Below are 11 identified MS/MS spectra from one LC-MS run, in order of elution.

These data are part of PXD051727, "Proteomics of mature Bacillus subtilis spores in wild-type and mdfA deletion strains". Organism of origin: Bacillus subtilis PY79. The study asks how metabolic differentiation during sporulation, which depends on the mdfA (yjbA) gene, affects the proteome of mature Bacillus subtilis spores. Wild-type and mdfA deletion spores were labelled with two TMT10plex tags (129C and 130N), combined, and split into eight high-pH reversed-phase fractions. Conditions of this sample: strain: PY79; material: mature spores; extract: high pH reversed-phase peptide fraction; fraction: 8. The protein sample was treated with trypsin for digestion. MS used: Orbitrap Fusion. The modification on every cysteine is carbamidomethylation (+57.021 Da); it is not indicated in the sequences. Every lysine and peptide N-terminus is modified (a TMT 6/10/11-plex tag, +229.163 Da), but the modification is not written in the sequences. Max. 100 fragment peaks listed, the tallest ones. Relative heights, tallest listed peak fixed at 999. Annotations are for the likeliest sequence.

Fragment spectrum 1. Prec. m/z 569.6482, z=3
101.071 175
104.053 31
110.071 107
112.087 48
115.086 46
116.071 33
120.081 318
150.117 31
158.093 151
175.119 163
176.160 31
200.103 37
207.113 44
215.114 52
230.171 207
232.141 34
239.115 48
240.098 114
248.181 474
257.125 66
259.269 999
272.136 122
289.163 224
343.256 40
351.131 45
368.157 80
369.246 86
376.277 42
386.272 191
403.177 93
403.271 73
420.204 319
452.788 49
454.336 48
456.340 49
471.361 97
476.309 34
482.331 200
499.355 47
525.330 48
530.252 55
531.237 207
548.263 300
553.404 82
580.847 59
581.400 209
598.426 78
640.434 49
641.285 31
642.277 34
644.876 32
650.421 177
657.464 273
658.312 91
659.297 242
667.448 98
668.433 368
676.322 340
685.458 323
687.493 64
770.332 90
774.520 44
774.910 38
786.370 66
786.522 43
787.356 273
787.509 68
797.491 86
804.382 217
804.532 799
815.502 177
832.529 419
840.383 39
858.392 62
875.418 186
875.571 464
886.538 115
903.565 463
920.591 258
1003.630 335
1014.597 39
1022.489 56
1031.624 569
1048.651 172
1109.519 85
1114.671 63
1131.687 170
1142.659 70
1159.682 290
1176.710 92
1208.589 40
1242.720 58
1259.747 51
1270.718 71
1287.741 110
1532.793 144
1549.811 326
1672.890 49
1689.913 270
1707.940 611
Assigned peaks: {"175.119": "y1 +R", "232.141": "y2 +G", "289.163": "y3 +G", "420.204": "y4 +M", "548.263": "y5 +Q", "676.322": "y6 +Q", "804.382": "y7 +Q", "875.418": "y8 +A", "1022.489": "y9 +F", "1109.519": "y10 +S", "1208.589": "y11 +V", "386.272": "b1 +R", "499.355": "b2 +L", "598.426": "b3 +V", "685.458": "b4 +S", "832.529": "b5 +F", "903.565": "b6 +A", "1031.624": "b7 +Q", "1159.682": "b8 +Q", "1287.741": "b9 +Q", "158.093": "y1-NH3", "215.114": "y2-NH3", "272.136": "y3-NH3", "403.177": "y4-NH3", "531.237": "y5-NH3", "659.297": "y6-NH3", "787.356": "y7-NH3", "858.392": "y8-NH3", "482.331": "b2-NH3", "581.400": "b3-NH3", "667.448": "b4-H2O", "668.433": "b4-NH3", "815.502": "b5-NH3", "886.538": "b6-NH3", "1014.597": "b7-NH3", "1142.659": "b8-NH3", "1270.718": "b9-NH3", "471.361": "a2", "657.464": "a4", "804.532": "a5", "875.571": "a6", "1003.630": "a7", "1131.687": "a8", "1259.747": "a9", "200.103": "int(AQ)", "257.125": "int(QQ)", "101.071": "imm(Q)", "104.053": "imm(M)", "112.087": "imm(R-NH3)", "120.081": "imm(F)", "230.171": "whole tag"}
Peptide call: RLVSFAQQQMGGR (confidence 99%)
Calculated mass: 1705.9249 Da | Intensity explained: 64% | Bonds covered: 12 of 12

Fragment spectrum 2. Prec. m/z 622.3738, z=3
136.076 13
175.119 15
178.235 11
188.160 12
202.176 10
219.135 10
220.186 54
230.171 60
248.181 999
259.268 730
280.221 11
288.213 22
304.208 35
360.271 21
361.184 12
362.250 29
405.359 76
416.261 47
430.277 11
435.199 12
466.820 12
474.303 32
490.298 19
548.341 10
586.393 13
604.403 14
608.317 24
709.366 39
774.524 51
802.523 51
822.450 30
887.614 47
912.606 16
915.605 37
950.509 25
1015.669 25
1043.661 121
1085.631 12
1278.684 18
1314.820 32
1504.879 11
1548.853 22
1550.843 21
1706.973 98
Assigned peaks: {"175.119": "y1 +R", "608.317": "y6", "709.366": "y7 +T", "822.450": "y8 +I", "950.509": "y9 +Q", "1278.684": "y13", "802.523": "b4", "915.605": "b5 +I", "1043.661": "b6 +Q", "1314.820": "b9 +ITG", "435.199": "y4-NH3", "774.524": "a4", "887.614": "a5", "1015.669": "a6", "136.076": "imm(Y)", "230.171": "whole tag"}
Peptide call: KGGTIQITGVYGGR (confidence 90%)
Calculated mass: 1864.0936 Da | Intensity explained: 20% | Bonds covered: 8 of 13

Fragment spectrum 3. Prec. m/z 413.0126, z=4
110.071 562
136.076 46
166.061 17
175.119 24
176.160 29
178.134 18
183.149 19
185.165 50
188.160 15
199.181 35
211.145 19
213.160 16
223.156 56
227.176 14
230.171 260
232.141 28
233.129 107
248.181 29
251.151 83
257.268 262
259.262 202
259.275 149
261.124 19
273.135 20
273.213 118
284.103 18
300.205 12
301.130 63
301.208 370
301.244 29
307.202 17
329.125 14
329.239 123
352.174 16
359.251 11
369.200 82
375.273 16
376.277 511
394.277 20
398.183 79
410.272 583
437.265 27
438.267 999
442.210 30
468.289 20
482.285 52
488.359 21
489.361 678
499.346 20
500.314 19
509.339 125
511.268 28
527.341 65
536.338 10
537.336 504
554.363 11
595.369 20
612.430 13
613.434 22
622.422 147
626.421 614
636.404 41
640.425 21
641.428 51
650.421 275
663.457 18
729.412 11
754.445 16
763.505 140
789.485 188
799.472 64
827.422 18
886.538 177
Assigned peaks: {"376.277": "y1 +K", "489.361": "y2 +L", "626.421": "y3 +H", "789.485": "y4 +Y", "886.538": "y5 +P", "500.314": "y6++ +L", "301.208": "b1 +A", "438.267": "b2 +H", "537.336": "b3 +V", "650.421": "b4 +I", "763.505": "b5 +L", "359.251": "y1-NH3", "273.213": "a1", "410.272": "a2", "509.339": "a3", "622.422": "a4", "183.149": "int(LP-CO)", "185.165": "int(VI-CO)", "199.181": "int(IL-CO)", "211.145": "int(LP)", "213.160": "int(VI)", "223.156": "int(HL-CO)", "227.176": "int(IL)", "233.129": "int(PY-CO)", "251.151": "int(HL)", "261.124": "int(PY)", "273.135": "int(YH-CO)", "301.130": "int(YH)", "398.183": "int(PYH)", "511.268": "int(LPYH)", "110.071": "imm(H)", "136.076": "imm(Y)", "230.171": "whole tag"}
Peptide call: AHVILPYHLK (confidence 99%)
Calculated mass: 1648.0230 Da | Intensity explained: 81% | Bonds covered: 9 of 9
Another precursor seems to contribute: VPTLILHGR, charge 3, m/z 412.27; its peaks: y1 175.119, y2 232.141, y3 369.200, y4 482.285, b3 527.341, y5 595.369, b4 640.425

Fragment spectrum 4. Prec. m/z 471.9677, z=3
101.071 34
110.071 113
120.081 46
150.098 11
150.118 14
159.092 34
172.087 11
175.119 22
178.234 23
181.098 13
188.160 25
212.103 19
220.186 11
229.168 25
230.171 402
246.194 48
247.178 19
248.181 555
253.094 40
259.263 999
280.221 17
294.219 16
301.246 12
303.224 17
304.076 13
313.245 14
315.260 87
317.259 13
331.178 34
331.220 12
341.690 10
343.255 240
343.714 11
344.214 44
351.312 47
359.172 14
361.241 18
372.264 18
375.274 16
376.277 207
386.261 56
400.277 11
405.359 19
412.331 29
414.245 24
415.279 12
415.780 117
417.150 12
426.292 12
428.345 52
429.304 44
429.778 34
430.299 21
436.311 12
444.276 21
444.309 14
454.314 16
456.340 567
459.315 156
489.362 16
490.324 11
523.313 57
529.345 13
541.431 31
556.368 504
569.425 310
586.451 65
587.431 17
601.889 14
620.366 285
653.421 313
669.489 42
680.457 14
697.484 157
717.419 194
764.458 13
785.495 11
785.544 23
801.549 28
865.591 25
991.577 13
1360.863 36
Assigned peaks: {"376.277": "y1 +K", "523.313": "y2 +M(ox)", "620.366": "y3 +P", "717.419": "y4 +P", "343.255": "b1 +L", "456.340": "b2 +L", "569.425": "b3 +L", "697.484": "b4 +Q", "459.315": "y2-CH4SO", "556.368": "y3-CH4SO", "653.421": "y4-CH4SO", "680.457": "b4-NH3", "315.260": "a1", "428.345": "a2", "541.431": "a3", "669.489": "a4", "101.071": "imm(Q)", "230.171": "whole tag"}
Peptide call: LLLQPPM(ox)K (confidence 99%)
Calculated mass: 1412.8831 Da | Intensity explained: 54% | Bonds covered: 7 of 7

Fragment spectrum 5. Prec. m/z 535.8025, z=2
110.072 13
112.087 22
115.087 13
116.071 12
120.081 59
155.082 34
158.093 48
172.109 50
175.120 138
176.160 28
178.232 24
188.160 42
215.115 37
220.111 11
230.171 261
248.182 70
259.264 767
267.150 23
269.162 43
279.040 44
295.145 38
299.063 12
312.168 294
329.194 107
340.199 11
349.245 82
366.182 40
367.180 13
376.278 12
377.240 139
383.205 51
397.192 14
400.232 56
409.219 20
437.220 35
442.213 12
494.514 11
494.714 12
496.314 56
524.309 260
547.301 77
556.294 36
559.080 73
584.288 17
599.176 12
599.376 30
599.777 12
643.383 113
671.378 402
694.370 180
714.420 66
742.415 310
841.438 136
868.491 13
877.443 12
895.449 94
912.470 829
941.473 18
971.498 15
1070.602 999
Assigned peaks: {"175.120": "y1 +R", "329.194": "y3 +PG", "400.232": "y4 +A", "547.301": "y5 +F", "694.370": "y6 +F", "377.240": "b1 +F", "524.309": "b2 +F", "671.378": "b3 +F", "742.415": "b4 +A", "158.093": "y1-NH3", "215.115": "y2-NH3", "312.168": "y3-NH3", "383.205": "y4-NH3", "349.245": "a1", "496.314": "a2", "643.383": "a3", "714.420": "a4", "1070.602": "parent", "366.182": "int(FFA)", "112.087": "imm(R-NH3)", "120.081": "imm(F)", "230.171": "whole tag"}
Peptide call: FFFAPGR (confidence 99%)
Calculated mass: 1069.5912 Da | Intensity explained: 59% | Bonds covered: 5 of 6

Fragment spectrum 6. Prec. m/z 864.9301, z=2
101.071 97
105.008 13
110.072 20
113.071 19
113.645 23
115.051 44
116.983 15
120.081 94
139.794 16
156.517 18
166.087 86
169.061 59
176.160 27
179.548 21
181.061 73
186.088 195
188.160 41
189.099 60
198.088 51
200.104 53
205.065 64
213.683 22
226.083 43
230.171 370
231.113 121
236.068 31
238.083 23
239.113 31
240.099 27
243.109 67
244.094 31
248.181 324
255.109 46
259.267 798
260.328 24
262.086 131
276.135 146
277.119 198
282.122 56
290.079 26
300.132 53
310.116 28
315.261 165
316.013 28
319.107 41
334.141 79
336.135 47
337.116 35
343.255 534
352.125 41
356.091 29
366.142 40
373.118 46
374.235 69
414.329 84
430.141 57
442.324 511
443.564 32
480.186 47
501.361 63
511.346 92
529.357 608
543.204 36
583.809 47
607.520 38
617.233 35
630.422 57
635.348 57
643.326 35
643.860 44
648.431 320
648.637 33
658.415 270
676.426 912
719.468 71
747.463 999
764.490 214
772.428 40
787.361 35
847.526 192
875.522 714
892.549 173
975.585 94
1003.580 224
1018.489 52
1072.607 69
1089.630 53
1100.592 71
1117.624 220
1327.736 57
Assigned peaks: {"166.087": "y1 +F", "343.255": "b1 +L", "442.324": "b2 +V", "529.357": "b3 +S", "676.426": "b4 +F", "747.463": "b5 +A", "875.522": "b6 +Q", "1003.580": "b7 +Q", "1117.624": "b8 +N", "276.135": "y2-H2O", "277.119": "y2-NH3", "334.141": "y3-NH3", "511.346": "b3-H2O", "658.415": "b4-H2O", "1100.592": "b8-NH3", "315.261": "a1", "414.329": "a2", "501.361": "a3", "648.431": "a4", "719.468": "a5", "847.526": "a6", "975.585": "a7", "1089.630": "a8", "115.051": "int(GG)", "186.088": "int(GQ)", "200.104": "int(AQ)", "205.065": "int(M(ox)G)", "243.109": "int(QN)", "262.086": "int(NM(ox))", "300.132": "int(GGGQ)", "319.107": "int(NM(ox)G)", "101.071": "imm(Q)", "120.081": "imm(F)", "230.171": "whole tag"}
Peptide call: LVSFAQQNM(ox)GGGQF (confidence 99%)
Calculated mass: 1727.8504 Da | Intensity explained: 69% | Bonds covered: 9 of 13

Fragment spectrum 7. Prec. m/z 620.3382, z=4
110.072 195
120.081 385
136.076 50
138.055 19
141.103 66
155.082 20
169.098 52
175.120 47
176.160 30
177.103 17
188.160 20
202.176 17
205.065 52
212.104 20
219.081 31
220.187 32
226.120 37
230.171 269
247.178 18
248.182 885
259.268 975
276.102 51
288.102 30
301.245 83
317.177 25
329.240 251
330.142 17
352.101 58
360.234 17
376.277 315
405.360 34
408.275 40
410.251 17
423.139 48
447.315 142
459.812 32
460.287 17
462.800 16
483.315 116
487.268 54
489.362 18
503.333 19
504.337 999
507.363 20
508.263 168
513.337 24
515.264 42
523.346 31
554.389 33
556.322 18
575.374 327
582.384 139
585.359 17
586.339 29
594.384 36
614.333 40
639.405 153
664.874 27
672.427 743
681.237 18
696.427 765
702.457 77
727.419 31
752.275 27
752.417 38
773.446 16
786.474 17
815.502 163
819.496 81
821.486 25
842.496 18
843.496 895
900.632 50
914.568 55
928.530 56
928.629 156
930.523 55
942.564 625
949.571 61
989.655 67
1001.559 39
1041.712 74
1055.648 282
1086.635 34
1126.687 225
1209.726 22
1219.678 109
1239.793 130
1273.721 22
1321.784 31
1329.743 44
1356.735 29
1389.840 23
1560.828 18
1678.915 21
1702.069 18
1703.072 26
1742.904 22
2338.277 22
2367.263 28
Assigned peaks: {"376.277": "y1 +K", "447.315": "y2 +A", "504.337": "y3 +G", "575.374": "y4 +A", "672.427": "y5 +P", "786.474": "y6 +N", "930.523": "y8 +SG", "1001.559": "y9 +A", "329.240": "b1 +V", "483.315": "b3 +PG", "582.384": "b4 +V", "639.405": "b5 +G", "696.427": "b6 +G", "843.496": "b7 +F", "942.564": "b8 +V", "1055.648": "b9 +L", "1126.687": "b10 +A", "1273.721": "b11 +M(ox)", "1209.726": "b11-CH4SO", "301.245": "a1", "554.389": "a4", "815.502": "a7", "914.568": "a8", "141.103": "int(PA-CO)", "155.082": "int(PG)", "169.098": "int(PA)", "205.065": "int(M(ox)G)", "212.104": "int(NP)", "219.081": "int(AM(ox))", "226.120": "int(PAG)", "276.102": "int(AM(ox)G)", "330.142": "int(ASGN)", "352.101": "int(M(ox)GM(ox))", "423.139": "int(AM(ox)GM(ox))", "515.264": "int(PGVGGF)", "120.081": "imm(F)", "230.171": "whole tag"}
Peptide call: VPGVGGFVLAM(ox)GM(ox)ASGNPAGAK (confidence 98%)
Calculated mass: 2477.3176 Da | Intensity explained: 63% | Bonds covered: 18 of 21

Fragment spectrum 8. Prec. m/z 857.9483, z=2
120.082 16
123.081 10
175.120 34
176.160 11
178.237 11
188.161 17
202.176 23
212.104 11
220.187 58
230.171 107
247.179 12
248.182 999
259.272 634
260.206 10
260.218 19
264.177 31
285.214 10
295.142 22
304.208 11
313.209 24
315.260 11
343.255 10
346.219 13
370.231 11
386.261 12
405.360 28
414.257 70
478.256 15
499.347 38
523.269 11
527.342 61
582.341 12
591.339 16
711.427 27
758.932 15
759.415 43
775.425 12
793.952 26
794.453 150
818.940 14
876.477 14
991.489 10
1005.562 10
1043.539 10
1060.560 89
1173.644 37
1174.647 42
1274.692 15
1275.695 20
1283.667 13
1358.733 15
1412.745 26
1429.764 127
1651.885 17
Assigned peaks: {"175.120": "y1 +R", "582.341": "y4 +LFF", "478.256": "b2 +M(ox)T", "591.339": "b3 +I", "775.425": "b5 +PS", "876.477": "y7-CH4SO", "1060.560": "y9-CH4SO", "1173.644": "y10-CH4SO", "1274.692": "y11-CH4SO", "414.257": "b2-CH4SO", "527.342": "b3-CH4SO", "711.427": "b5-CH4SO", "120.082": "imm(F)", "230.171": "whole tag", "1174.647": "y10-CH4SO isotope", "1275.695": "y11-CH4SO isotope"}
Peptide call: M(ox)TIPSPNM(ox)LFFR (confidence 90%)
Calculated mass: 1713.8785 Da | Intensity explained: 19% | Bonds covered: 5 of 11

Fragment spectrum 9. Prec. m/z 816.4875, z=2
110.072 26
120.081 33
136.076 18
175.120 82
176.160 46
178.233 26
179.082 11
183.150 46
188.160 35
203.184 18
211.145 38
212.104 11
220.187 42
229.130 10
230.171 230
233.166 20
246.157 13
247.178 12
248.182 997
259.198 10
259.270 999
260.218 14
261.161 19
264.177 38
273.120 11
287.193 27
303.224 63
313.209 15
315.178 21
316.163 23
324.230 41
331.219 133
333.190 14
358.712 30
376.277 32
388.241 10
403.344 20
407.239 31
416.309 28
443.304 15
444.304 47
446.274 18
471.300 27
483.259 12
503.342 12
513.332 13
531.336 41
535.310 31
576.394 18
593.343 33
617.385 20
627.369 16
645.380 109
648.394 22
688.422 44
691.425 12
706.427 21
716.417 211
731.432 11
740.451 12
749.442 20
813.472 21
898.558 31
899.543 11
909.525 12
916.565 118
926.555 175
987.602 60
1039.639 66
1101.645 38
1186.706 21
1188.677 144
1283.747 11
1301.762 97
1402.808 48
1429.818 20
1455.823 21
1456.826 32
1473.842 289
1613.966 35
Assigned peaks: {"175.120": "y1 +R", "246.157": "y2 +A", "333.190": "y3 +S", "446.274": "y4 +I", "593.343": "y5 +F", "706.427": "y6 +I", "916.565": "y8 +PI", "987.602": "y9 +A", "1101.645": "y10 +N", "1188.677": "y11 +S", "1301.762": "y12 +I", "331.219": "b1 +T", "444.304": "b2 +I", "531.336": "b3 +S", "645.380": "b4 +N", "716.417": "b5 +A", "813.472": "b6 +P", "926.555": "b7 +I", "1039.639": "b8 +I", "1186.706": "b9 +F", "229.130": "y2-NH3", "315.178": "y3-H2O", "316.163": "y3-NH3", "688.422": "y6-H2O", "898.558": "y8-H2O", "899.543": "y8-NH3", "1283.747": "y12-H2O", "627.369": "b4-H2O", "909.525": "b7-NH3", "303.224": "a1", "416.309": "a2", "503.342": "a3", "617.385": "a4", "273.120": "int(SNA)", "324.230": "int(PII)", "471.300": "int(PIIF)", "120.081": "imm(F)", "230.171": "whole tag"}
Peptide call: TISNAPIIFISAR (confidence 99%)
Calculated mass: 1630.9609 Da | Intensity explained: 40% | Bonds covered: 12 of 12

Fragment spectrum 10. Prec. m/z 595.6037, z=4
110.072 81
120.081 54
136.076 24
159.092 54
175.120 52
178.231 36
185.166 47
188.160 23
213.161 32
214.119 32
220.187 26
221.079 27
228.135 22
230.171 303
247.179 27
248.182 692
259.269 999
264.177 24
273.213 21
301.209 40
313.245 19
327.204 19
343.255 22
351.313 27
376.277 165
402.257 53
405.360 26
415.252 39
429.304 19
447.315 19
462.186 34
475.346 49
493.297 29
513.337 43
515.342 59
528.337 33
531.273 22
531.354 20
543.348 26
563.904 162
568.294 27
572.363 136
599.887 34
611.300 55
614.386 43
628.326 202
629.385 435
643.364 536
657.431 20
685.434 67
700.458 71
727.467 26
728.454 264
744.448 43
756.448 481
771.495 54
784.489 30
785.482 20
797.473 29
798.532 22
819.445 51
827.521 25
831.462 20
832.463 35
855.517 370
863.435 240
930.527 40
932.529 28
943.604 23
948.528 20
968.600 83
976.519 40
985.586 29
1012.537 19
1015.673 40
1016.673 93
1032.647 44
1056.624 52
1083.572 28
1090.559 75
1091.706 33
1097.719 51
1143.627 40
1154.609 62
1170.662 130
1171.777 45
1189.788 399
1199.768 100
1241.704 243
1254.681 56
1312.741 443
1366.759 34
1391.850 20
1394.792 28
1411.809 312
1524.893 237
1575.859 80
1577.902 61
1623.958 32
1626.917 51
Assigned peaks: {"175.120": "y1 +R", "531.273": "y4 +PVC", "628.326": "y5 +P", "985.586": "y6 +K", "493.297": "y6++", "1056.624": "y7 +A", "1170.662": "y8 +N", "1241.704": "y9 +A", "1312.741": "y10 +A", "1411.809": "y11 +V", "1524.893": "y12 +L", "1623.958": "y13 +V", "301.209": "b1 +A", "415.252": "b2 +N", "528.337": "b3 +L", "643.364": "b4 +D", "756.448": "b5 +L", "855.517": "b6 +V", "968.600": "b7 +L", "611.300": "y5-NH3", "1394.792": "y11-NH3", "273.213": "a1", "728.454": "a5", "827.521": "a6", "543.348": "int(NAK)", "614.386": "int(ANAK)", "230.171": "whole tag"}
Peptide call: ANLDLVLVAANAKPPVCR (confidence 99%)
Calculated mass: 2378.3874 Da | Intensity explained: 42% | Bonds covered: 15 of 17

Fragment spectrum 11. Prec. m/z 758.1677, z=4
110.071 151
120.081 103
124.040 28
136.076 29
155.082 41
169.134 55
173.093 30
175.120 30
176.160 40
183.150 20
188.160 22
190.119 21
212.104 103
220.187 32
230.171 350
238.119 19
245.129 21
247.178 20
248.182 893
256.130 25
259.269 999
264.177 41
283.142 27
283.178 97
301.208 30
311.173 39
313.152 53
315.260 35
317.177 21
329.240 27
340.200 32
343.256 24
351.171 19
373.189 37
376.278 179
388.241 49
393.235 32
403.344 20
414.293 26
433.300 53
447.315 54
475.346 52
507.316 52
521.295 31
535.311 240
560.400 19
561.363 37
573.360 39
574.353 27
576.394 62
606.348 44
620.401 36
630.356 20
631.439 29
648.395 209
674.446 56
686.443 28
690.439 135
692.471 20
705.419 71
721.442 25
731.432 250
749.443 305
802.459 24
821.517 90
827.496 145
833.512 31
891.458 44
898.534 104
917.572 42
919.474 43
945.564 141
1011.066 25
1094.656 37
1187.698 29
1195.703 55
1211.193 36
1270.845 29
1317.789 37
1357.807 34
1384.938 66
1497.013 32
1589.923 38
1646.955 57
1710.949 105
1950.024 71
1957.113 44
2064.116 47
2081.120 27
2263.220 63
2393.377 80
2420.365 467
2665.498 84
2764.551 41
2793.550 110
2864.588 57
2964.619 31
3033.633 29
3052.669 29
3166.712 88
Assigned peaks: {"376.278": "y1 +K", "475.346": "y2 +V", "576.394": "y3 +T", "690.439": "y4 +N", "827.496": "y5 +H", "898.534": "y6 +A", "630.356": "y9++ +TM(ox)L", "301.208": "b1 +A", "388.241": "b2 +S", "535.311": "b3 +F", "648.395": "b4 +I", "749.443": "b5 +T", "945.564": "b7 +PV", "1094.656": "y8-CH4SO", "1195.703": "y9-CH4SO", "1710.949": "y14-CH4SO", "2263.220": "y20-H2O", "731.432": "b5-H2O", "507.316": "a3", "620.401": "a4", "917.572": "a7", "212.104": "int(PGG)", "311.173": "int(VPGG)", "110.071": "imm(H)", "120.081": "imm(F)", "230.171": "whole tag"}
Peptide call: ASFITPVPGGVGPM(ox)TITM(ox)LAHNTVK (confidence 99%)
Calculated mass: 3028.6495 Da | Intensity explained: 37% | Bonds covered: 13 of 24